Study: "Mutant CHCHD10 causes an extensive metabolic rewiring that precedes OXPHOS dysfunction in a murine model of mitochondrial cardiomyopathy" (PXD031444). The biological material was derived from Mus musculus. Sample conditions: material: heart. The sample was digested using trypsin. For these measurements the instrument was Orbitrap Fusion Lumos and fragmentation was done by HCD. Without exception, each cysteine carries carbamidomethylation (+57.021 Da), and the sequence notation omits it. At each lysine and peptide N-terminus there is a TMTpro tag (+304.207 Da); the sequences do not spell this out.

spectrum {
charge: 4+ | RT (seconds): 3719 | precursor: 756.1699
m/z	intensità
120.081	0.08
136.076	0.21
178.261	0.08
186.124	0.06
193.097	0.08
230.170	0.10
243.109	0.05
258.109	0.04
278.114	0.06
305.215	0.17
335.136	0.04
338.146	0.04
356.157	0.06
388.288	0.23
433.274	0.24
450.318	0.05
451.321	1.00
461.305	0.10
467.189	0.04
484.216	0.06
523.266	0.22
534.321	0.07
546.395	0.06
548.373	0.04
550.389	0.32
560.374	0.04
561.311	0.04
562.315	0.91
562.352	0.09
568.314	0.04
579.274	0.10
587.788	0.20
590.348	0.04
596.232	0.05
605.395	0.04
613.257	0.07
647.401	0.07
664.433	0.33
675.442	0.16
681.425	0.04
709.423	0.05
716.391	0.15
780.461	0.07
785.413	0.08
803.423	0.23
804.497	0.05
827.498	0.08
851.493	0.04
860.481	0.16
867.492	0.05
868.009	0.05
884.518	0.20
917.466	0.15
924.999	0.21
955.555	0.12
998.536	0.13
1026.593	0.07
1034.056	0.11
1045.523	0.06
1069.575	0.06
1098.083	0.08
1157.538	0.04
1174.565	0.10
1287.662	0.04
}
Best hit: QEPGSNQEIKEFAAGYNVK
Estimated confidence: 99%
Formula: C116[13C]21H216N28[15N]6O41
Backbone bonds with an ion: 17 of 18
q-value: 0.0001
Observed mass: 3020.650 Da
Residues whose order the peaks leave open: P3-G4
Labelled peaks: y1 at 451.32; b2 at 562.32; y3 at 664.43; y2 at 550.39; b1 at 433.27; b5 at 803.42; immonium Y at 136.08; b11++ at 925.00; y5 at 884.52; intact tag at 305.22; internal-EIK at 675.44; b10++ at 860.48; b4 at 716.39; b6 at 917.47; b12++ at 998.54; y6 at 955.56; b13++ at 1034.06; b8 at 1174.57; internal-KE at 562.35; b15++ at 1098.08; immonium F at 120.08; b5-H2O at 785.41; y4 at 827.50; y7 at 1026.59; y3-NH3 at 647.40; internal-KEFA at 780.46; internal-PGSNQE at 613.26; a2 at 534.32; b14++ at 1069.58; internal-PGSN at 356.16; internal-IK at 546.40; b7 at 1045.52; internal-PGSNQ at 484.22; internal-YN at 278.11; y10++ at 868.01; internal-KEF at 709.42; y5-NH3 at 867.49; internal-NQ at 243.11; internal-QE at 258.11; b9 at 1287.66; internal-GYN at 335.14; b8-NH3 at 1157.54